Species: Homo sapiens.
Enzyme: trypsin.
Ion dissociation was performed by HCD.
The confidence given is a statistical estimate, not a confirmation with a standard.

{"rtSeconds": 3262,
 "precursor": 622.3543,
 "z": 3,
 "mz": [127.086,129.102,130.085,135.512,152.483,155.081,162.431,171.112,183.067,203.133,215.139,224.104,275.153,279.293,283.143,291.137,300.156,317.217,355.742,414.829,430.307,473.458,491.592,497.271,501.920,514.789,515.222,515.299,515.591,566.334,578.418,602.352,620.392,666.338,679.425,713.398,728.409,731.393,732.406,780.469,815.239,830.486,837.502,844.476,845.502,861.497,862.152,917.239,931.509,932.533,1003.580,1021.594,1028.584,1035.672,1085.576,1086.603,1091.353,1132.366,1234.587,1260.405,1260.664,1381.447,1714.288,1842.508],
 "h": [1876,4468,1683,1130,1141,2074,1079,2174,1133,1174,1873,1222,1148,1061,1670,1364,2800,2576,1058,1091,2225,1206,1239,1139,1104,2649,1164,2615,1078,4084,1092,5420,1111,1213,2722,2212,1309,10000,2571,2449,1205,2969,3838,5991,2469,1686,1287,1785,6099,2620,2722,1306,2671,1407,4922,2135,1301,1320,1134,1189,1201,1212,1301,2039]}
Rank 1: [Acetyl]-LKGPQITGPSLEGDLGLK (90%)
Modified residues: acetylation on the N-terminus | Formula: C83H141N21O27 | Theoretical neutral mass: 1864.0306 Da | Matched intensity: 45% | Protein: Neuroblast differentiation-associated protein AHNAK (AHNAK, Q09666) | Location: 370-387 | Protein's organism: Homo sapiens | Measured neutral mass: 1864.041 Da | Residues whose order the peaks leave open: L1-G3, P4-Q5, G13-D14, G16-K18
What each peak is: 731.393 y7; 931.509 y9; 844.476 y8; 602.352 y6; 1085.576 y11; 129.102 y1-H2O; 566.334 b5; 300.156 internal-LEG; 679.425 b6; 514.789 y10^2; 317.217 y3; 780.469 b7; 430.307 y4; 171.112 b3^2; 130.085 y1-NH3; 275.153 b5-NH3^2; 497.271 internal-PQITG